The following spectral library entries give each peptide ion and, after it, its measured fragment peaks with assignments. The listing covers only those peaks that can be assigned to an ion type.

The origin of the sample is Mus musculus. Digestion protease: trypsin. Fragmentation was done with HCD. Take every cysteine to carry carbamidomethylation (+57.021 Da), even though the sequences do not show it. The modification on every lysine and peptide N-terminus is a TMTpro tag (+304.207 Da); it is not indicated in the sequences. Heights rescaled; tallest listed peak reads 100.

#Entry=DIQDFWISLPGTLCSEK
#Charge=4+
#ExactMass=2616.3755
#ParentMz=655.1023
120.081 ... 49 "immonium F", 155.081 ... 7 "internal-PG", 159.092 ... 82 "immonium W", 173.128 ... 6 "internal-IS-CO", 201.123 ... 6 "internal-IS",
238.118 ... 9 "internal-PGT-H2O", 256.129 ... 11 "internal-PGT", 305.214 ... 6 "intact tag", 420.243 ... 7 "b1", 451.320 ... 100 "y1",
533.328 ... 10 "b2", 580.363 ... 14 "y2", 589.314 ... 8 "y8-H2O++", 598.320 ... 47 "y8++", 661.385 ... 9 "b3",
667.395 ... 28 "y3", 776.412 ... 55 "b4", 827.426 ... 19 "y4", 923.480 ... 64 "b5", 940.512 ... 6 "y5",
1109.559 ... 15 "b6", 1195.633 ... 8 "y8", 1291.664 ... 7 "b8-H2O"
Probability: 99%

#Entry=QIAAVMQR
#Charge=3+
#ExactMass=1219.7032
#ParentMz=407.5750
143.118 ... 8 "internal-AV-CO", 158.092 ... 3 "y1-NH3", 171.113 ... 4 "internal-AV", 175.119 ... 20 "y1", 260.106 ... 6 "internal-MQ",
286.151 ... 9 "y2-NH3", 303.178 ... 8 "y2", 305.214 ... 26 "intact tag", 405.278 ... 10 "a1", 417.191 ... 6 "y3-NH3",
433.273 ... 100 "b1", 434.218 ... 34 "y3", 518.363 ... 8 "a2", 533.286 ... 27 "y4", 546.357 ... 47 "b2",
604.323 ... 68 "y5", 617.394 ... 26 "b3", 675.360 ... 24 "y6", 688.431 ... 13 "b4"
Probability: 99%

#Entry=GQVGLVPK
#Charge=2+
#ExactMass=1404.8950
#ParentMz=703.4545
305.214 ... 8 "intact tag", 362.234 ... 6 "b1", 451.319 ... 13 "y1", 462.302 ... 2 "a2", 490.295 ... 16 "b2",
548.373 ... 100 "y2", 561.368 ... 6 "a3", 589.363 ... 19 "b3", 646.383 ... 16 "b4", 647.440 ... 14 "y3",
694.455 ... 2 "precursor-H2O++", 694.942 ... 3 "precursor-NH3++", 731.472 ... 10 "a5", 759.469 ... 51 "b5", 760.527 ... 2 "y4",
817.546 ... 16 "y5", 830.542 ... 6 "a6", 858.537 ... 86 "b6", 916.615 ... 6 "y6"
Probability: 99%